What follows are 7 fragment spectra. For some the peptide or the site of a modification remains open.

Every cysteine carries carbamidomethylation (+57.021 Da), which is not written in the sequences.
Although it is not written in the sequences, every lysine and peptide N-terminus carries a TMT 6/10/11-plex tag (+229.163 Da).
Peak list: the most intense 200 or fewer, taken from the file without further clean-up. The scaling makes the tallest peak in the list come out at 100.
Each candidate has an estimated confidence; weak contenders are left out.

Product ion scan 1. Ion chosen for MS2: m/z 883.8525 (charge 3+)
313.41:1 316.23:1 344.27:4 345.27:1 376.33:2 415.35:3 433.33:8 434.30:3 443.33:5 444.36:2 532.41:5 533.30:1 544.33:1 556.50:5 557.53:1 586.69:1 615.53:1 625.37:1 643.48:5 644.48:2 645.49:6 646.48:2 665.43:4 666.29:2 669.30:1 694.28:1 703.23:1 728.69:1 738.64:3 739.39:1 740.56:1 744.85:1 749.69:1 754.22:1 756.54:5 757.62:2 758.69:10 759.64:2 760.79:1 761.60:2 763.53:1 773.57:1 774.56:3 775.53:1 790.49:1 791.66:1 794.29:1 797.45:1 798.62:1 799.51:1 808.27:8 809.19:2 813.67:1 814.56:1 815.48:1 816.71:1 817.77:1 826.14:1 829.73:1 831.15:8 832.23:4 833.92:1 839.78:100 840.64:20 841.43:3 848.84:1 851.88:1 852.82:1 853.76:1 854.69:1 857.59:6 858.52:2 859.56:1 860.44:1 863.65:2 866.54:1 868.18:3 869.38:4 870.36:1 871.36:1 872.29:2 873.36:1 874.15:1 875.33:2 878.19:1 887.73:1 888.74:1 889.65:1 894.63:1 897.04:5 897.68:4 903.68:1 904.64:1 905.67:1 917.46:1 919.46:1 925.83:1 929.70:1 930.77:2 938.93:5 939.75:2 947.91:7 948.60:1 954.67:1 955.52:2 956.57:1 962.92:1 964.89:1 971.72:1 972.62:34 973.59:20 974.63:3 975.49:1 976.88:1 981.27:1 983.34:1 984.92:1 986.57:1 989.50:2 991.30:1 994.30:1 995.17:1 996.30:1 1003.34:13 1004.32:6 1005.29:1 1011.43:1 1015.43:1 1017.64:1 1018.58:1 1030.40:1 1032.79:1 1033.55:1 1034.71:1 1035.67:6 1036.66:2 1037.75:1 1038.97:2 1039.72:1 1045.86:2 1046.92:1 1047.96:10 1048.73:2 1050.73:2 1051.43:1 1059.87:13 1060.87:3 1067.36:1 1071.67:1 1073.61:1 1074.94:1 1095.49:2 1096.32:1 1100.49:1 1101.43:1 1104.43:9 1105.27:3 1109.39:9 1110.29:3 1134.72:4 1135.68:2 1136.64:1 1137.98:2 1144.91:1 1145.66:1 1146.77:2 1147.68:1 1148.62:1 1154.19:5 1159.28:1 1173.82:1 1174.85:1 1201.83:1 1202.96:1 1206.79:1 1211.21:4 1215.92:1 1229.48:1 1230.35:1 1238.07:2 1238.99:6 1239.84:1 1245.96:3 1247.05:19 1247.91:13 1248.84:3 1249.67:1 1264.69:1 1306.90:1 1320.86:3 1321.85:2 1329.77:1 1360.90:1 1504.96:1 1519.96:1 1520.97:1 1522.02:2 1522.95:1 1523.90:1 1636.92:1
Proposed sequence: NVLSLTN[+0.9840]KGEVFNELVGK - 99%
Modified residues: deamidation on N7; Chemical formula: C111[13C]12H204N25[15N]3O35; Intensity explained: 54%; Order not fixed by the main ion series: L5-T6, G9-E10, F12-N13, G17-K18
Assignments:
ion	m/z
y2	433.33
y3	532.41
y4	645.49
y5	774.56
y7	1035.67
y8	1134.72
y10	1320.86
y11++	839.78
y12++	897.04
y15++	1047.96
y16++	1104.43
b1	344.27
b2	443.33
b3	556.50
b4	643.48
b6	857.59
b7	972.62
b8++	665.43
b10++	758.69
b11++	808.27
b14++	1003.34
b15++	1059.87
b16++	1109.39
y2 M+1	434.30
b2 M+1	444.36
y3 M+1	533.30
b3 M+1	557.53
b4 M+1	644.48
y4 M+1	646.48
y5 M+1	775.53
b6 M+1	858.52
b7 M+1	973.59
y7 M+1	1036.66
y8 M+1	1135.68
y10 M+1	1321.85

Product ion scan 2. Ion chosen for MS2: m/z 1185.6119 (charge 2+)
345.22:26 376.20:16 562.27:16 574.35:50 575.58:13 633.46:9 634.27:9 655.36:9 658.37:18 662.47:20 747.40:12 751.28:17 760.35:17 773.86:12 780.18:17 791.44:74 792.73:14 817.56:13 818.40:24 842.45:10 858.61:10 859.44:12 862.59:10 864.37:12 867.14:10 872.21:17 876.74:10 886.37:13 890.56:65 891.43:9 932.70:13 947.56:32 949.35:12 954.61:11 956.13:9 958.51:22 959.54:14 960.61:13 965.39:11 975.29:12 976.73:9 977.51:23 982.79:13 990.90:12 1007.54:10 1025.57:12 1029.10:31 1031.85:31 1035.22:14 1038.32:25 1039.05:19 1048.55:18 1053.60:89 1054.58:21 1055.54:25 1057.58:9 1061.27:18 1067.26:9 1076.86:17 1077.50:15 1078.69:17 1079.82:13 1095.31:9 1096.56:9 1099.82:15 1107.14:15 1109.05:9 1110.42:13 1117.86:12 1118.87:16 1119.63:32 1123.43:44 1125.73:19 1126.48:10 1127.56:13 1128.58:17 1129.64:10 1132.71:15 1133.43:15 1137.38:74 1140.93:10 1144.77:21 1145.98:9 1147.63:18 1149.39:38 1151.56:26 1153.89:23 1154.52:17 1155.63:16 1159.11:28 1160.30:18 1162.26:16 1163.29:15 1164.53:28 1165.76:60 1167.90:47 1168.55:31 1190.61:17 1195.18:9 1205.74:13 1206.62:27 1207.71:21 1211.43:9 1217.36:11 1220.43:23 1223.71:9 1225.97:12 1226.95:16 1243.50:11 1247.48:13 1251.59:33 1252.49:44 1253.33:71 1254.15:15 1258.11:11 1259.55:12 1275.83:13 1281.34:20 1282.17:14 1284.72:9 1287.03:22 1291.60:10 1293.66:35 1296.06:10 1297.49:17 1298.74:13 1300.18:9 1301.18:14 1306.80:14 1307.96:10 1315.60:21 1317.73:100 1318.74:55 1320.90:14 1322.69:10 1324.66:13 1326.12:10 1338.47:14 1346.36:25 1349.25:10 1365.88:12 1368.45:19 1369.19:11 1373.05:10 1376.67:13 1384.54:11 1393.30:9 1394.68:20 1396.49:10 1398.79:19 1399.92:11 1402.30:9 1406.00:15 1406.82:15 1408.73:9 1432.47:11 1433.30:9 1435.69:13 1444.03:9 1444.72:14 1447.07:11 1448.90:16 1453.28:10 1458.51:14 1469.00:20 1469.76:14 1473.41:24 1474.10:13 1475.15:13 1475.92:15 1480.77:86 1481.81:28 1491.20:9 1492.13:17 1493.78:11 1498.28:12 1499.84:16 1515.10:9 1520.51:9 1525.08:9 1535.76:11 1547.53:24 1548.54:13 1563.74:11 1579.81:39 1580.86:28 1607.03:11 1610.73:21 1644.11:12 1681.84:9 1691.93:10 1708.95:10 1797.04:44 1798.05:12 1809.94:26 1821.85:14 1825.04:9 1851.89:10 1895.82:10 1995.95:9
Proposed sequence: N[+0.9840]GFLEVYPFTLVADVNADR - 98%
Modified residues: deamidation on N1; Chemical formula: C106[13C]4H165N24[15N]O33; Intensity explained: 23%; Order not fixed by the main ion series: G2-L4, P8-T10, A13-D14, V15-R19
Assignments:
ion	m/z
y5	574.35
y7	760.35
y8	859.44
y12	1317.73
y13	1480.77
y14	1579.81
y15	1708.95
b1	345.22
b4	662.47
b5	791.44
b6	890.56
b7	1053.60
b10	1398.79
b14	1797.04
y8-NH3	842.45
b8-H2O	1132.71
a7	1025.57
b6 M+1	891.43
b7 M+1	1054.58
y12 M+1	1318.74
b10 M+1	1399.92
y13 M+1	1481.81
y14 M+1	1580.86
b14 M+1	1798.05

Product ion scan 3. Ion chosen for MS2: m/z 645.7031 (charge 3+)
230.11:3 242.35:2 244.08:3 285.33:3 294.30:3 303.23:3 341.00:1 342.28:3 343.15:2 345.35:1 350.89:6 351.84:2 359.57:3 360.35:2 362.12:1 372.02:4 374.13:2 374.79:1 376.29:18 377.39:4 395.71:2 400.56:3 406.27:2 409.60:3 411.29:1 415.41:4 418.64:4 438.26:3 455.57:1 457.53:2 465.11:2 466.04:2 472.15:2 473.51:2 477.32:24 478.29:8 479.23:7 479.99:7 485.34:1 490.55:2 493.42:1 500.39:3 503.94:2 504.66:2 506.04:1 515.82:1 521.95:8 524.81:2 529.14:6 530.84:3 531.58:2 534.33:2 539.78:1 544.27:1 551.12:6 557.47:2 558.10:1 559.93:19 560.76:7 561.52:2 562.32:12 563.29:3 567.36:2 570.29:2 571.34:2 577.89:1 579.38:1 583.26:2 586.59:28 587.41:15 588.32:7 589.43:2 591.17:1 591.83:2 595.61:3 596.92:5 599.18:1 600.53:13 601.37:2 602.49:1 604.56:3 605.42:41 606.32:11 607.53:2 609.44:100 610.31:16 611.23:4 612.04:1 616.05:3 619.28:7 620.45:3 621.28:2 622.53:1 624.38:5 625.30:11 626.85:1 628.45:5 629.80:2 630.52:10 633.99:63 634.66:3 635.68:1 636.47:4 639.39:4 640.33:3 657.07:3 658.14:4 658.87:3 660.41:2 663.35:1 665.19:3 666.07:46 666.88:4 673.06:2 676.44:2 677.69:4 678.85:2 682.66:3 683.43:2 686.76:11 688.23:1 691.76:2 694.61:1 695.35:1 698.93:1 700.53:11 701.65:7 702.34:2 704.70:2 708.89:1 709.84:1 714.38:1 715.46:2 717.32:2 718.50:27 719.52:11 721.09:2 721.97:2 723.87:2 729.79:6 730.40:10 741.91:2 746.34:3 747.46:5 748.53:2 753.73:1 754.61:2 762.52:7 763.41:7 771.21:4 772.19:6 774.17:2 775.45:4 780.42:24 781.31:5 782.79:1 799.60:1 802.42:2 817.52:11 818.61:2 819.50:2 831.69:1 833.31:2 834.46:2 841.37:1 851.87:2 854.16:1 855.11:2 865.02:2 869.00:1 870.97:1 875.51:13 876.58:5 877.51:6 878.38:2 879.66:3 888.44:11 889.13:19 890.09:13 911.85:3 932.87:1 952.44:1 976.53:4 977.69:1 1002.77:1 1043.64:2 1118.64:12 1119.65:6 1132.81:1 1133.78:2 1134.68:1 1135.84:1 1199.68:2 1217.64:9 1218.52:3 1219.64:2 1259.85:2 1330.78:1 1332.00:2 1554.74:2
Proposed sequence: FLEQQN[+0.9840]QVLQTK - 70%; FLEQQNQ[+0.9840]VLQTK - 30%
Assignments under the best match:
ion	m/z
y1	376.29
y2	477.32
y3	605.42
y4	718.50
y5	817.52
y7++	530.84
y9++	658.87
b4	747.46
b5	875.51
b7	1118.64
b7++	559.93
b8	1217.64
b8++	609.44
b9++	666.07
y4-H2O	700.53
b8-H2O++	600.53
b11++ or y11++	780.42
y2 M+1	478.29
y3 M+1	606.32
y4 M+1	719.52
b4 M+1	748.53
y5 M+1	818.61
b5 M+1	876.58
b7 M+1	1119.65
b8 M+1	1218.52

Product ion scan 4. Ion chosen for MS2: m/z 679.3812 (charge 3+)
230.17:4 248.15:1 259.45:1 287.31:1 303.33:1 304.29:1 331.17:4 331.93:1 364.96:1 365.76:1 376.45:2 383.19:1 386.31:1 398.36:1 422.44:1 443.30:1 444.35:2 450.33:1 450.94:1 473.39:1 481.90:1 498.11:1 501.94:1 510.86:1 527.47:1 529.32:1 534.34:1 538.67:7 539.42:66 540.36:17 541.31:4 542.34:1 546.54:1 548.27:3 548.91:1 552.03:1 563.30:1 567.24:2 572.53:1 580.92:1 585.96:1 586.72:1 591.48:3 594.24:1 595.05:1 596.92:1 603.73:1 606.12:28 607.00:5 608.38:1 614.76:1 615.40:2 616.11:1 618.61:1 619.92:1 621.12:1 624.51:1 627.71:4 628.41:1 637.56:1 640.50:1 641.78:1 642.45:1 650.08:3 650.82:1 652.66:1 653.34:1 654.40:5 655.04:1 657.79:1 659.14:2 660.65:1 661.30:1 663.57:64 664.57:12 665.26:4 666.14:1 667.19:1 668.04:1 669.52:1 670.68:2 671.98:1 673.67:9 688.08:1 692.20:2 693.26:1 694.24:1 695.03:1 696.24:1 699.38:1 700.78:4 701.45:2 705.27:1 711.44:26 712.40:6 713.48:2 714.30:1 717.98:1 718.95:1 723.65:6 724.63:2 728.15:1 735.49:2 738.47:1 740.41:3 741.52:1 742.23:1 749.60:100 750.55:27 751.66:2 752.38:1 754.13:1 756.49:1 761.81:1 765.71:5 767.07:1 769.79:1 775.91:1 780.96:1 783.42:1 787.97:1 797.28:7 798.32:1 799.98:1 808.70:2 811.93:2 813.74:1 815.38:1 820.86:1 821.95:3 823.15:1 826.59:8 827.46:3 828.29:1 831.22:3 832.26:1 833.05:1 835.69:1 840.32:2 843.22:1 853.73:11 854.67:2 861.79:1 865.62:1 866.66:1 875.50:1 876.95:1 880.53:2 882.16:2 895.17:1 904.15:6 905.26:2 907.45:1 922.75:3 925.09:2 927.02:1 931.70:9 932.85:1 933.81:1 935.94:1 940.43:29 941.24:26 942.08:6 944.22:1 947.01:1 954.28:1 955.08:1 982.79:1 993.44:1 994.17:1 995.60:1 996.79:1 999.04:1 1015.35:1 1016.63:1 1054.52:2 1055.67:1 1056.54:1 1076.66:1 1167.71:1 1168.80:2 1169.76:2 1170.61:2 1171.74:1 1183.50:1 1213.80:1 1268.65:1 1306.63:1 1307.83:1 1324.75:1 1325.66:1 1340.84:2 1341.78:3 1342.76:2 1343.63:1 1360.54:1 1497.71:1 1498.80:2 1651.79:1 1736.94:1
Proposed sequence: TIFFKDDGN[+0.9840]YK - 99%
Modified residues: deamidation on N9; Chemical formula: C87[13C]12H149N16[15N]3O26; Intensity explained: 55%; Order not fixed by the main ion series: none
Assignments:
ion	m/z
y2	539.42
y3	654.40
y4	711.44
y5	826.59
y7++	650.08
y8++	723.65
y10++	853.73
b1	331.17
b2	444.35
b3	591.48
b5++	548.27
b6++	606.12
b7++	663.57
b8++	692.20
b9++	749.60
b10++	831.22
b9-H2O++	740.41
b10-H2O++	821.95
prec-H2O+++	673.67
y2 M+1	540.36
y4 M+1	712.40
y5 M+1	827.46

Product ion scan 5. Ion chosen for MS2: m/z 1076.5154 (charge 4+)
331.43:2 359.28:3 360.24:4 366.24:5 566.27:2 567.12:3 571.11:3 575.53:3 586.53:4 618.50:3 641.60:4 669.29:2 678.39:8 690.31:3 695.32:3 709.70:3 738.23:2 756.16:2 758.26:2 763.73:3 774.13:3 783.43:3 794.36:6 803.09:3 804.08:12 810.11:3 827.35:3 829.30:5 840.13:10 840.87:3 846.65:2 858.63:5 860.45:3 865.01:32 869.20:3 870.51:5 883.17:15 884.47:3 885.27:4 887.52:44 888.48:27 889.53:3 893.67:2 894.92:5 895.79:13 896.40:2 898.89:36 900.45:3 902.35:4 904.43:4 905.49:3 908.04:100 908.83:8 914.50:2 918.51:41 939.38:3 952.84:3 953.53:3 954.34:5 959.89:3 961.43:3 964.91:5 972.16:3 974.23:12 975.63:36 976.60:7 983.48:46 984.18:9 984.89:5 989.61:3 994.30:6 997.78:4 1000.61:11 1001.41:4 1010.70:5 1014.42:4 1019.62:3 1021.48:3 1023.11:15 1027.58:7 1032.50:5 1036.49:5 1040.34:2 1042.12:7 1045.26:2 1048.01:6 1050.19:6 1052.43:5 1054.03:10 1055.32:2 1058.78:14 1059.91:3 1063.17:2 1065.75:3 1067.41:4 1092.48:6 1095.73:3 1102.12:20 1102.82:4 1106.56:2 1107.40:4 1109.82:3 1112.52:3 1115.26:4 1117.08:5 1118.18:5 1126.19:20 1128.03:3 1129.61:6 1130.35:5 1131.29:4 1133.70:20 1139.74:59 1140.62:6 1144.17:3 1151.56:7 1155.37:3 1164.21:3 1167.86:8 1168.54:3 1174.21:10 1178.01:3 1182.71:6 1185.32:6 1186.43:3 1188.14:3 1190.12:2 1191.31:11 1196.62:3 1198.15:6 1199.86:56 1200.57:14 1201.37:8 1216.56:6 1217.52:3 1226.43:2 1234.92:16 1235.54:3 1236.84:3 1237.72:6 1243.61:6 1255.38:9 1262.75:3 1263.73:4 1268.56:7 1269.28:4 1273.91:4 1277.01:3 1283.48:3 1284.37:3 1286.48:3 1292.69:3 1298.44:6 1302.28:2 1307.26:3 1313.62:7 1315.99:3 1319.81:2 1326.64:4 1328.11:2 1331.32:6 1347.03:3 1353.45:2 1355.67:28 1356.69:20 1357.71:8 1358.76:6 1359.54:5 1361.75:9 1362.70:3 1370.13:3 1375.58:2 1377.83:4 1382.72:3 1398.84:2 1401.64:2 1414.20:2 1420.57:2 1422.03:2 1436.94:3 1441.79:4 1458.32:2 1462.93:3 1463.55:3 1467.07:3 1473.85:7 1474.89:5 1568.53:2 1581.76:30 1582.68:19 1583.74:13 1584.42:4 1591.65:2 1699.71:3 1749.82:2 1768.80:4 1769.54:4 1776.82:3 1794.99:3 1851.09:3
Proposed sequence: EPAQQGPTPSRVELDDSDVFHGEPEPEELPGGTGSQQR selected as M+1 - 95%
Modified residues: only the fixed ones; Chemical formula: C179[13C]4H282N51[15N]O68; Intensity explained: 38%; Order not fixed by the main ion series: P2-Q5, G6-E13, L14-D15, D16-S17, D18-V19, H21-G22, P24-E25, P26-E27, P30-R38
Assignments:
ion	m/z
y9	887.52
y10	1000.61
y11	1129.61
y13	1355.67
y15	1581.76
y21++	1133.70
y23++	1234.92
y33+++	1174.21
b1	359.28
b5	783.43
b13++	804.08
b19++	1126.19
b20++	1199.86
b22+++	865.01
b23+++	908.04
b27+++	1058.78
b16++ or y27+++	975.63
b25+++ or y10-NH3	983.48
y9 M+1	888.48
y10 M+1	1001.41
y13 M+1	1356.69
y15 M+1	1582.68

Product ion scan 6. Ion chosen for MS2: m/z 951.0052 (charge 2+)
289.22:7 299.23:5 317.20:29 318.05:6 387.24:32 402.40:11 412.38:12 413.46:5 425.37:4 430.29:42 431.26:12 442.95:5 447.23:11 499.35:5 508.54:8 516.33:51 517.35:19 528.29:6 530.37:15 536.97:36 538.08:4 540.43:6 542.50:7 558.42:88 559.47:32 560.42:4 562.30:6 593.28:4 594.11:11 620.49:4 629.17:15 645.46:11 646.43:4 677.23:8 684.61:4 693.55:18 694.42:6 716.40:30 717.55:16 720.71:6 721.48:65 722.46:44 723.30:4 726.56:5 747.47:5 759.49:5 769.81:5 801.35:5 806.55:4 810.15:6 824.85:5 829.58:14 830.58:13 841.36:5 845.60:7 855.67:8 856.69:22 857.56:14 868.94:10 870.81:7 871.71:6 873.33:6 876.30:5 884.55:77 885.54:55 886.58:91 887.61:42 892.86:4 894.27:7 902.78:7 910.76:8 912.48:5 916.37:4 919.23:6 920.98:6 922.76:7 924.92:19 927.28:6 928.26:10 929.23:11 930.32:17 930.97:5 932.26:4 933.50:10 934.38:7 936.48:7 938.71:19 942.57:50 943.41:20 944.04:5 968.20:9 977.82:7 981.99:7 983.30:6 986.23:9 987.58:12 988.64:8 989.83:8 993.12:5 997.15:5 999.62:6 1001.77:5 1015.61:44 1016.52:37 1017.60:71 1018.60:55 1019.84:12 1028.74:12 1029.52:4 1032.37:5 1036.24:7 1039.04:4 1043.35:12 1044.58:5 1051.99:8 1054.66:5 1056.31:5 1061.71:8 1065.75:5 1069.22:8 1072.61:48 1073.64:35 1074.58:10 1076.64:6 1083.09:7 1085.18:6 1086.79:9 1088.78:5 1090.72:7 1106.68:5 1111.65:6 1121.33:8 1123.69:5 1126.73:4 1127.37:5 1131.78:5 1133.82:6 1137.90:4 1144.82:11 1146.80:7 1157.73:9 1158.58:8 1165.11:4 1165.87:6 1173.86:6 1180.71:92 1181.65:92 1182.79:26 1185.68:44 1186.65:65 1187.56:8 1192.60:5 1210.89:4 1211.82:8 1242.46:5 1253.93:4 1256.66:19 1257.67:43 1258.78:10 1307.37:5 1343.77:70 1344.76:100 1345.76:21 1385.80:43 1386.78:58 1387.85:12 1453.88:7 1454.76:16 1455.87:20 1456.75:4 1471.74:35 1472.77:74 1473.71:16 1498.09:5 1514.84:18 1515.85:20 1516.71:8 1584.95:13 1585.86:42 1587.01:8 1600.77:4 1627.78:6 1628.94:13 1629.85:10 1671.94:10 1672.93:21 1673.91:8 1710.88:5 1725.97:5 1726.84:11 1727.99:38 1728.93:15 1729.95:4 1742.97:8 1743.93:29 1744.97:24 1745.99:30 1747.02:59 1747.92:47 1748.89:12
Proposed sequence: SLQYYMGLAEELVR - 99%
Modified residues: only the fixed ones; Chemical formula: C83[13C]4H138N19[15N]O25S; Intensity explained: 43%; Peptide ends: one end was not made by the enzyme; Order not fixed by the main ion series: L12-V13
Assignments:
ion	m/z
y3	387.24
y4	516.33
y5	645.46
y6	716.40
y7	829.58
y8	886.58
y9	1017.60
y10	1180.71
y11	1343.77
y12	1471.74
y13	1584.95
b1	317.20
b2	430.29
b3	558.42
b4	721.48
b5	884.55
b6	1015.61
b7	1072.61
b8	1185.68
b9	1256.66
b10	1385.80
b11	1514.84
b13	1726.84
y4-NH3	499.35
y9-H2O	999.62
y12-NH3	1454.76
b2-H2O	412.38
b3-H2O	540.43
b7-H2O	1054.66
a1	289.22
a2	402.40
a3	530.37
a4	693.55
a6	987.58
a8	1157.73
b2 M+1	431.26
y4 M+1	517.35
b3 M+1	559.47
y5 M+1	646.43
y6 M+1	717.55
b5 M+1	885.54
y8 M+1	887.61
y9 M+1	1018.60
b7 M+1	1073.64
b11 M+1	1515.85

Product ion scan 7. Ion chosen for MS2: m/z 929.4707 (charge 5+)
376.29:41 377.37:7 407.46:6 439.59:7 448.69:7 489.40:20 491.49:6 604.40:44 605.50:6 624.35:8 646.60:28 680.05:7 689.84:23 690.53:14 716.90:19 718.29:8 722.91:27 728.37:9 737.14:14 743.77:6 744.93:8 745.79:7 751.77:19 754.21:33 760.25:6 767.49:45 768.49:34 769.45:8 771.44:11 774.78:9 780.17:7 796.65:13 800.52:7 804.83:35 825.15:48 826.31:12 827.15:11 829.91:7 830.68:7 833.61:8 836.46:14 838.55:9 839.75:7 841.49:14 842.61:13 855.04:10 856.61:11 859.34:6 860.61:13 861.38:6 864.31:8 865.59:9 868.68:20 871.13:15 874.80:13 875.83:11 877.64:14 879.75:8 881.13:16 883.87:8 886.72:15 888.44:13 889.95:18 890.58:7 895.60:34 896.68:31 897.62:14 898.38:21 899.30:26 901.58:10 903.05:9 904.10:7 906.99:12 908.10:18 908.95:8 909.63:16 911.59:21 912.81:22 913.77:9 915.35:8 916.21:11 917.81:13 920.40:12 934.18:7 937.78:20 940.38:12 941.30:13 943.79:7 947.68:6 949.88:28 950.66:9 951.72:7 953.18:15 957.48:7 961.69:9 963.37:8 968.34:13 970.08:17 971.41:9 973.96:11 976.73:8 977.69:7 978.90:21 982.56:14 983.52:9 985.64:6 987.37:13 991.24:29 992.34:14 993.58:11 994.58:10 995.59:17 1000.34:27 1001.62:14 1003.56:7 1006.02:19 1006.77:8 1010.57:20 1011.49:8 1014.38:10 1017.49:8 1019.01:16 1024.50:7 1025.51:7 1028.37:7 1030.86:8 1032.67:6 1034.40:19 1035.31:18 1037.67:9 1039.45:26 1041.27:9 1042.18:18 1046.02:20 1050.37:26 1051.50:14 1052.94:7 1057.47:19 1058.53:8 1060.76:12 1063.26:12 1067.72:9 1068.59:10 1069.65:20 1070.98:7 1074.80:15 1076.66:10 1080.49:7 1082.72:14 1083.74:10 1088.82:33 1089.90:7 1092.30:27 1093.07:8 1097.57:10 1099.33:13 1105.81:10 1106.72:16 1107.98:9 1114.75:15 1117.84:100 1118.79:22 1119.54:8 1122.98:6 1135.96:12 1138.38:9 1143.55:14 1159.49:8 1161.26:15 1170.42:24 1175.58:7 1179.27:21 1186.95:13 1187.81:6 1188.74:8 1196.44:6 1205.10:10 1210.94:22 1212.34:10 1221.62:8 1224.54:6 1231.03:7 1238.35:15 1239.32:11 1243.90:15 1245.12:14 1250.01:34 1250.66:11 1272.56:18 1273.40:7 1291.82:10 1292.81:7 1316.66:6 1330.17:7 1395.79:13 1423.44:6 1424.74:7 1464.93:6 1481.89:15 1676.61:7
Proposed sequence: TAQALAQLAAQHSQSGSTTTSSWDMGSTTQSPSLVQYDLK selected as M+2 - 95%
Modified residues: only the fixed ones; Chemical formula: C192[13C]8H320N52[15N]2O70S; Intensity explained: 16%; Order not fixed by the main ion series: T1-A9, A10-Q14, G16-T18, W23-T28, Q30-S31, P32-V35
Assignments:
ion	m/z
y1	376.29
y2	489.40
y3	604.40
y4	767.49
y5	895.60
y9	1291.82
y11++	754.21
y12++	804.83
b9	1097.57
b14++	825.15
b15++	868.68
b18++	991.24
b20++	1092.30
b22++	1179.27
y1 M+1	377.37
y3 M+1	605.50
y9 M+1	1292.81

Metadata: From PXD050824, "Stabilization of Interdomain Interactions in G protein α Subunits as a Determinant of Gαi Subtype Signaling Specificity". The sample was obtained from Homo sapiens. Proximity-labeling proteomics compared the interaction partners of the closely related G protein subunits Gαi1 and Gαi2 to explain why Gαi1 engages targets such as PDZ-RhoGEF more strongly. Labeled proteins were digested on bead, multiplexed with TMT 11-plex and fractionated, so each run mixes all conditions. Proteolytic enzyme: trypsin. Fragment spectra were generated by CID and measured on Orbitrap Fusion. MS2 resolution: low (0.5 m/z tolerance).